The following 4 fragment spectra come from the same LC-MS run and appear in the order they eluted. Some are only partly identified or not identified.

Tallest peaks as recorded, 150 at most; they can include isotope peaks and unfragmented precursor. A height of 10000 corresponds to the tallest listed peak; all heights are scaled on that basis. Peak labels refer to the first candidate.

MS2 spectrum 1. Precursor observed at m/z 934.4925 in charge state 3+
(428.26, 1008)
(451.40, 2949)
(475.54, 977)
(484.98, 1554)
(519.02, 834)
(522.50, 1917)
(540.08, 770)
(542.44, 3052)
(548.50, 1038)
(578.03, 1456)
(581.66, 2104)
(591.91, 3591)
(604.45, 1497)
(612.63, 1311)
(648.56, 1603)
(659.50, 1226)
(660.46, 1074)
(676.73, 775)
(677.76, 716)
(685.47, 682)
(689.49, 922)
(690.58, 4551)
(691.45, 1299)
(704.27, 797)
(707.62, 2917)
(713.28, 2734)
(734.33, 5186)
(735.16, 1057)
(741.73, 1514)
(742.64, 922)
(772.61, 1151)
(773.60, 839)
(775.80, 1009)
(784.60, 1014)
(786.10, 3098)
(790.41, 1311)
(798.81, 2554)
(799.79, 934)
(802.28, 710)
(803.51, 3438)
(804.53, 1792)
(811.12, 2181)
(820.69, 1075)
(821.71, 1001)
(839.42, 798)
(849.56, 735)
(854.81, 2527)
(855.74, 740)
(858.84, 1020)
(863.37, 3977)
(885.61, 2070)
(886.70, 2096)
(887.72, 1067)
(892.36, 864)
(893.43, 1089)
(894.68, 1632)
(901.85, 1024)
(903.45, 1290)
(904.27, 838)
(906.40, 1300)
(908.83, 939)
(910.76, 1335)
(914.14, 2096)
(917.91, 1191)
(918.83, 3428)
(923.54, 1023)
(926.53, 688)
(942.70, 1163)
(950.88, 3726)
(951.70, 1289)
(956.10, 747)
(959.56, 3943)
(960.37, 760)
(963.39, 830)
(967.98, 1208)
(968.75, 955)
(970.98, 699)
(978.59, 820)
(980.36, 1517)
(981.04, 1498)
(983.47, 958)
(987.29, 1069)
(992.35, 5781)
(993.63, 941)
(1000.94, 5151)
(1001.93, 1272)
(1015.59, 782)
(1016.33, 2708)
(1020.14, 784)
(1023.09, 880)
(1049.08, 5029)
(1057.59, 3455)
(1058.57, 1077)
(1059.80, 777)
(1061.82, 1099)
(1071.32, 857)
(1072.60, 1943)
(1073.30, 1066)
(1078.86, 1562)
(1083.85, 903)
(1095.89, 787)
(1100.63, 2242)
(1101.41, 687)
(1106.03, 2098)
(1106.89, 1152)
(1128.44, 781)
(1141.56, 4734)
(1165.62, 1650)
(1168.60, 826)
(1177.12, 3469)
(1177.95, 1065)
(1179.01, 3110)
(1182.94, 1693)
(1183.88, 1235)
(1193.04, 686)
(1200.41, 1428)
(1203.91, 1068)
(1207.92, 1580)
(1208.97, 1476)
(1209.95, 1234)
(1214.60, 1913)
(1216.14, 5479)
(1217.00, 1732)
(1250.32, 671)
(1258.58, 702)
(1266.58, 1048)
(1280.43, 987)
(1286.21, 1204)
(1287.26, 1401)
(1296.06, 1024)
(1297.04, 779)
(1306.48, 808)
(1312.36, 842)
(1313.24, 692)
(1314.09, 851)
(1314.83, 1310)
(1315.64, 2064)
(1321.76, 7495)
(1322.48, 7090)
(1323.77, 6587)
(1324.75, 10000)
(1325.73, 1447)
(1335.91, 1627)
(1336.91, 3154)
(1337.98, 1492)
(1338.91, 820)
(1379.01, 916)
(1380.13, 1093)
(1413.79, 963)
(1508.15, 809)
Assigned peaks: 734.33 = b8++, 854.81 = y14++, 885.61 = y7, 604.45 = b3, 790.41 = y13++, 659.50 = y5 or y11-H2O++, 784.60 = b9++, 1314.09 = b18++, 519.02 = b4++, 1015.59 = b13++, 676.73 = b7++
Candidates: {"[+304.2071]-AVEK[+304.2071]GEEDTFSDLIWSNPR": "highly likely, 90%"}
Modified residues: a TMTpro tag on the N-terminus and a TMTpro tag on K4
Backbone bonds with an ion: 10 of 18

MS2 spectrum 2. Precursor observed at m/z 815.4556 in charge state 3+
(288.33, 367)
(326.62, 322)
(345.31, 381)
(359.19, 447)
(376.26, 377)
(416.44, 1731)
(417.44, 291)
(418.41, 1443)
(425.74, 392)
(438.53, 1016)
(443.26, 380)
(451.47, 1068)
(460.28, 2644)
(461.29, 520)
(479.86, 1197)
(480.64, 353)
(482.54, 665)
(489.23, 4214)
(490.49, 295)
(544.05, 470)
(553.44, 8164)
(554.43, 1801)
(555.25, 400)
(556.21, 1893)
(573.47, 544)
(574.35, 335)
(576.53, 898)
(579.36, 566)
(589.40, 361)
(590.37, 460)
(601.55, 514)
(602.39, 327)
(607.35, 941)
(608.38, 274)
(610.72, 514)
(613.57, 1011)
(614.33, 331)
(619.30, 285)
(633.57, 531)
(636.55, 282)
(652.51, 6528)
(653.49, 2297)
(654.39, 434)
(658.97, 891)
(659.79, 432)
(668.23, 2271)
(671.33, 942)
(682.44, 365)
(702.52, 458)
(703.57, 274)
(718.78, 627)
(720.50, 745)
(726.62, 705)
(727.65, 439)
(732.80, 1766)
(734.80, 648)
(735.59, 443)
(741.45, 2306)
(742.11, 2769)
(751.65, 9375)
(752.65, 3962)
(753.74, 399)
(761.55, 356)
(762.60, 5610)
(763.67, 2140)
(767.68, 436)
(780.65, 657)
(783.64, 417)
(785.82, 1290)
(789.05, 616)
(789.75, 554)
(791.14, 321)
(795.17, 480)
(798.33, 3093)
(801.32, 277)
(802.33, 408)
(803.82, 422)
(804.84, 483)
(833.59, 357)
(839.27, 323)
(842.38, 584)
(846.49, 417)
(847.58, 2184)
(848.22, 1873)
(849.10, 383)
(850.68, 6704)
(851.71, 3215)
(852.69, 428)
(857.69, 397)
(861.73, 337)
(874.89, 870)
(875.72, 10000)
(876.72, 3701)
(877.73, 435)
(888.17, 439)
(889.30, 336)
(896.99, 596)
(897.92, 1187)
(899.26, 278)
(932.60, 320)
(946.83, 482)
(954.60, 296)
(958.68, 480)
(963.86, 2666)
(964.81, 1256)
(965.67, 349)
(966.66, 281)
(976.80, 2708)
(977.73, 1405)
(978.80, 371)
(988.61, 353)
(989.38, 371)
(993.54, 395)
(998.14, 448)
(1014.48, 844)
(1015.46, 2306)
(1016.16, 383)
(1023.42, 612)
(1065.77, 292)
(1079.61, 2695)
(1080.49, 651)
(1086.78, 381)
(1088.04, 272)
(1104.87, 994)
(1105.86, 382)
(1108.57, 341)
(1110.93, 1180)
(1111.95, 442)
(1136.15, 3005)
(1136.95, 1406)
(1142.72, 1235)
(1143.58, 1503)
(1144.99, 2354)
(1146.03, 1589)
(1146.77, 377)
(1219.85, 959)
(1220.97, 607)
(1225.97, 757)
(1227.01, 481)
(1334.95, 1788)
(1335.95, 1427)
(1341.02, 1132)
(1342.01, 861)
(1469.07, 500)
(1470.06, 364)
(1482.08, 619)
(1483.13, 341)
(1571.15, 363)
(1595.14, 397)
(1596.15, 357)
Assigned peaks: 875.72 = b6, 751.65 = y6, 553.44 = y4, 850.68 = y7, 652.51 = y5, 762.60 = b5, 489.23 = b7++, 752.65 = y6 isotope, 876.72 = b6 isotope, 851.71 = y7 isotope, 798.33 = b12++, 976.80 = b7, 963.86 = y8, 741.45 = b11++, 1015.46 = b16++, 653.49 = y5 isotope, 668.23 = b10++, 847.58 = b13++, 763.67 = b5 isotope, 556.21 = y9++, 554.43 = y4 isotope, 1334.95 = b10, 416.44 = y3, 418.41 = b1, 1335.95 = b10 isotope, 977.73 = b7 isotope, 785.82 = y13++, 964.81 = y8 isotope, 1110.93 = y9, 1341.02 = y11, 438.53 = b6++, 613.57 = y10++, 1104.87 = b8, 1219.85 = b9, 671.33 = y11++, 576.53 = b3, 658.97 = b10-H2O++, 1342.01 = y11 isotope, 1014.48 = y18++, 1220.97 = b9 isotope, 633.57 = b4, 958.68 = b7-H2O, 1111.95 = y9 isotope, 857.69 = b6-H2O, 1105.86 = b8 isotope, 1086.78 = b8-H2O, 288.33 = y2, 417.44 = y3 isotope
Candidates: {"[+304.2071]-LASGEITQDDFLVVVHQIR": "almost certain, 99%"}
Modified residues: a TMTpro tag on the N-terminus
Backbone bonds with an ion: 16 of 18

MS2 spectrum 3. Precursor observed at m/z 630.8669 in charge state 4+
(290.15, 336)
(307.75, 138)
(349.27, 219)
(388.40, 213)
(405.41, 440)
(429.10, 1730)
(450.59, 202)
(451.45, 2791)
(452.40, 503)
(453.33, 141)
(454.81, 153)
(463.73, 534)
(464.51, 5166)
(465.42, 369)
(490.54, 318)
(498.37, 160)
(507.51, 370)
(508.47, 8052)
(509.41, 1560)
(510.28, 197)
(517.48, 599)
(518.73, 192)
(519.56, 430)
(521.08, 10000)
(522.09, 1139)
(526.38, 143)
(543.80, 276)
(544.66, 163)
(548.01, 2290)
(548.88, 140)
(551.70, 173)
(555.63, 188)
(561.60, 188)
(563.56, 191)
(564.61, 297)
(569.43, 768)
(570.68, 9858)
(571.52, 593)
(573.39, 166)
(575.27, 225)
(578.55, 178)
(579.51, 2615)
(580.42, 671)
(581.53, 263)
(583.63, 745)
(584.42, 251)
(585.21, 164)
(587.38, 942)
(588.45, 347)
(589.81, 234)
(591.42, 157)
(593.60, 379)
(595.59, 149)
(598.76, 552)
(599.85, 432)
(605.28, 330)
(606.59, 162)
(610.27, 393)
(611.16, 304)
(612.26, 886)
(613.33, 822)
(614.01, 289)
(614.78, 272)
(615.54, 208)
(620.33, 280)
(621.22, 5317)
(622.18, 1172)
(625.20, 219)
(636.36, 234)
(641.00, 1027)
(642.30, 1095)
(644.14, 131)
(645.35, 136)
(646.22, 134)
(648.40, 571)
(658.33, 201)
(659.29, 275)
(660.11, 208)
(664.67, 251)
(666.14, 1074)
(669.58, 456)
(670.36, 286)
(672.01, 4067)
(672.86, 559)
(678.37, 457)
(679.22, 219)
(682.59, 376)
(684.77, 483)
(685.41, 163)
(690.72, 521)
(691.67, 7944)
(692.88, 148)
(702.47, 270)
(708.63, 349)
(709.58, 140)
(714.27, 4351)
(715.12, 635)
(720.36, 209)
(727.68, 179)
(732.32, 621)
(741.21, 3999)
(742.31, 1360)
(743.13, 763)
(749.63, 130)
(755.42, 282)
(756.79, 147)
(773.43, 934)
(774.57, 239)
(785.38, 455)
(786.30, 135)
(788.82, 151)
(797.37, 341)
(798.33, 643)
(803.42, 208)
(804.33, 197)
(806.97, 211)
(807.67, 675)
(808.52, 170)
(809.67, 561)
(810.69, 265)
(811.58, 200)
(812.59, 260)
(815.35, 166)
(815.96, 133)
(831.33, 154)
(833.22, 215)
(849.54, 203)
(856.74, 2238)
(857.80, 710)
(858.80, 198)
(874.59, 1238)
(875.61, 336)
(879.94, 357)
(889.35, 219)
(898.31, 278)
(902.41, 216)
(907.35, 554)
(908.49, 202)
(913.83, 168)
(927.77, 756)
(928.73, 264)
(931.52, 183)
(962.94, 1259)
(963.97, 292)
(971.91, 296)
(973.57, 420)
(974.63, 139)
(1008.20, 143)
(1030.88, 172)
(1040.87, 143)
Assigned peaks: 521.08 = b7++, 570.68 = b8++, 508.47 = y2, 691.67 = y11++, 621.22 = b9++, 464.51 = b6++, 714.27 = b11++, 741.21 = y12++, 451.45 = y1, 579.51 = y3, 548.01 = y8++, 856.74 = b5 or b14++, 429.10 = b5++, 509.41 = y2 isotope, 641.00 = y10++, 612.26 = b9-H2O++, 927.77 = b6, 580.42 = y3 isotope, 517.48 = b2, 809.67 = y5, 452.40 = y1 isotope, 810.69 = y5 isotope, 928.73 = b6 isotope
Candidates: {"[+304.2071]-VLPLEALVTDAGEVTEAGK[+304.2071]": "almost certain, 99%"}
Modified residues: a TMTpro tag on the N-terminus and a TMTpro tag on K19
Backbone bonds with an ion: 11 of 18

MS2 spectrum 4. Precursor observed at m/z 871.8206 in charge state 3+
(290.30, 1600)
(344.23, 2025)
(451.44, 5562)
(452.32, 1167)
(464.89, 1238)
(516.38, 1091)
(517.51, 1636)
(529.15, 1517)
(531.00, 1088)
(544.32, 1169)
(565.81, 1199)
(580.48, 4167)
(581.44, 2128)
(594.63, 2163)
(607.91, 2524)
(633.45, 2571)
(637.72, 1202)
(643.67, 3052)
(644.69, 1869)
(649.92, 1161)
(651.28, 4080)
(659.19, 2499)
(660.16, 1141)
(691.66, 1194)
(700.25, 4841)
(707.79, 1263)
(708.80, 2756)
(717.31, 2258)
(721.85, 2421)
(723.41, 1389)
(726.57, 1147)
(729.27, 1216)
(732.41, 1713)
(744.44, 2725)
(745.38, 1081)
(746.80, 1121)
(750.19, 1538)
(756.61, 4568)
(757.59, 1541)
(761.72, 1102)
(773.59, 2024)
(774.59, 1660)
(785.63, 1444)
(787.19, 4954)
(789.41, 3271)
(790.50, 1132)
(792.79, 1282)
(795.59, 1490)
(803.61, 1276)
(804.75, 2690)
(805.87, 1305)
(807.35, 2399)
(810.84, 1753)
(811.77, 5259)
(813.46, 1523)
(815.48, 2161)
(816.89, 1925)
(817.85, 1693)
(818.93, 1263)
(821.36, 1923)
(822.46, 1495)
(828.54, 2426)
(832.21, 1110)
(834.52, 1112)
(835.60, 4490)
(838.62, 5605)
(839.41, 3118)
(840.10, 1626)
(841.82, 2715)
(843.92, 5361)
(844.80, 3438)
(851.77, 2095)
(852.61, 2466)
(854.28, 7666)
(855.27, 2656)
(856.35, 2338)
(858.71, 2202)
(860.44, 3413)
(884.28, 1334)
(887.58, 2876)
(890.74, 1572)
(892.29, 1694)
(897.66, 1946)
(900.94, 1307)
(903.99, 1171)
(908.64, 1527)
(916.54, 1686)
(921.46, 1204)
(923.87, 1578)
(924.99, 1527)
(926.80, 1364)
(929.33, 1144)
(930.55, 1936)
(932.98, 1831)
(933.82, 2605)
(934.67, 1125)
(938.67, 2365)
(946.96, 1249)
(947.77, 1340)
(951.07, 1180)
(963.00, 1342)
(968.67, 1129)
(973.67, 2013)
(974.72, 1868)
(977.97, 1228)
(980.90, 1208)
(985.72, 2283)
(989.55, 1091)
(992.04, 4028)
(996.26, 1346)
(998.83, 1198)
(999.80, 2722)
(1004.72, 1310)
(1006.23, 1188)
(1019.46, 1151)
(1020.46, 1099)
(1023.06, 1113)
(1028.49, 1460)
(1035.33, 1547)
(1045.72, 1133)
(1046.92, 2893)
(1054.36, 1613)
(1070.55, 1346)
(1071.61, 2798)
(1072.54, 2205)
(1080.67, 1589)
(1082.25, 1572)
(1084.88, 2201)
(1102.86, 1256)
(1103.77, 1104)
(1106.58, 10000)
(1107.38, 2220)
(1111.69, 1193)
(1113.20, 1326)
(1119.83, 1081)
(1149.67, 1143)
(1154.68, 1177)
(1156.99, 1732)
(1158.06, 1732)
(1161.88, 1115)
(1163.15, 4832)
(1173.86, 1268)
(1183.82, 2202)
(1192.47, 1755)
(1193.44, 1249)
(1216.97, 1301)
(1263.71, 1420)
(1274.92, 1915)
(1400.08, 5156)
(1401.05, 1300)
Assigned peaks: 1106.58 = b19++, 700.25 = b12++ or y12++, 1163.15 = b20++, 756.61 = b13++, 643.67 = b11++, 985.72 = b17++, 973.67 = b7 or y8, 1004.72 = y19++, 516.38 = y4
Candidates: {"[+304.2071]-TSLGPNVLAGALLEEAEQLLDR": "about even, 60%", "something else": "about even, 40%"}

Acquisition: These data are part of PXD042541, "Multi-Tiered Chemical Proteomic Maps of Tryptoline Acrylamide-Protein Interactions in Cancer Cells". The sample analysed here came from Homo sapiens. Conditions of this sample: strain: Ramos; material: cells. Protease: trypsin. Precursors were fragmented using CID. MS2 resolution: low (0.5 m/z tolerance).